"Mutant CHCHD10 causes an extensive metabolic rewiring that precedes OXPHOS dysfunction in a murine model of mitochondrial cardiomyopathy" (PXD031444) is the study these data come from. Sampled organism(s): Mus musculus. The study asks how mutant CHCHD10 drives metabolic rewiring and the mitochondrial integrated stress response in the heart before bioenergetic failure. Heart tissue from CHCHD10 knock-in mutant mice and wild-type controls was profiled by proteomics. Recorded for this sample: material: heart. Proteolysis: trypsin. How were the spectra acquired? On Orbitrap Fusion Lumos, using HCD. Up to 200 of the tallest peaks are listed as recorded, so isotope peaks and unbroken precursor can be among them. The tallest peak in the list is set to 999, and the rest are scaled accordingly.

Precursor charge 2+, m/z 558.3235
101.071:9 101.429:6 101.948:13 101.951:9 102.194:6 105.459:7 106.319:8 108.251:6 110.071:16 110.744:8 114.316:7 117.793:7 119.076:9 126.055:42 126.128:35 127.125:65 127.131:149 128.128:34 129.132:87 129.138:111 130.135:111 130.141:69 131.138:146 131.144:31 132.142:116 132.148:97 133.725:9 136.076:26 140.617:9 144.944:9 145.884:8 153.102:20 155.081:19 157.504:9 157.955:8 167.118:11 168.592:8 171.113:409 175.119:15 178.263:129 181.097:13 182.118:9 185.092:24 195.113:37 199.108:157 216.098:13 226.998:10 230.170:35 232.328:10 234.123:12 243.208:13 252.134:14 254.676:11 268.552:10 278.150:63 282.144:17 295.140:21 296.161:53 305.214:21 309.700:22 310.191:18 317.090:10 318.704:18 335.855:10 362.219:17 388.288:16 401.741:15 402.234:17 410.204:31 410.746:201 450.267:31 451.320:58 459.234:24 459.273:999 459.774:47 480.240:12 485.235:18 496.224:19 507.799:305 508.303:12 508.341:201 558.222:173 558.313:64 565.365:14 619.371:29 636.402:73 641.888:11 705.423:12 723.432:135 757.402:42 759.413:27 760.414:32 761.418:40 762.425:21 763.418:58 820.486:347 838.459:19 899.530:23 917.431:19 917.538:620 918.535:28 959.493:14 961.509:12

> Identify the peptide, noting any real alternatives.
TPPPSQGK(tmtpro) (99%)

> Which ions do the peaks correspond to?
y_1 +K(tmtpro)	451.320
y_2 +G	508.341
y_3 +Q	636.402
y_4 +S	723.432
y_4++	362.219
y_5 +P	820.486
y_5++	410.746
y_6 +P	917.538
y_6++	459.273
y_7++ +P	507.799
b_2 +TP	199.108
b_3 +P	296.161
b_5 +PS	480.240
y_3-NH3	619.371
y_4-H2O	705.423
y_5-H2O++	401.741
y_5-NH3++	402.234
y_6-H2O	899.530
y_6-H2O++	450.267
b_2-H2O	181.097
b_3-H2O	278.150
a_2	171.113
internal PP-CO	167.118
internal PS	185.092
internal PP	195.113
internal SQ	216.098
internal PPS	282.144
internal PPSQ	410.204
immonium Q	101.071
cleaved tag	305.214
tag reporter	126.128
tag reporter	127.125
tag reporter	127.131
tag reporter	128.128
tag reporter	129.132
tag reporter	129.138
tag reporter	130.135
tag reporter	130.141
tag reporter	131.138
tag reporter	131.144
tag reporter	132.142
tag reporter	132.148
y_6++ 13C	459.774
y_7++ 13C	508.303
y_6 13C	918.535

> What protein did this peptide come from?
Myelin basic protein (Mbp, P04370), residues 229 to 236.

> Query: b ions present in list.
b2, b3 and b5.

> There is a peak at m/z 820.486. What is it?
m/z 820.486 is labelled y_5, which refers to the last 5 residues (PSQGK), charge 1+.

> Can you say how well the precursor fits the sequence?
Calc. m/z 558.3226, error +1.6 ppm.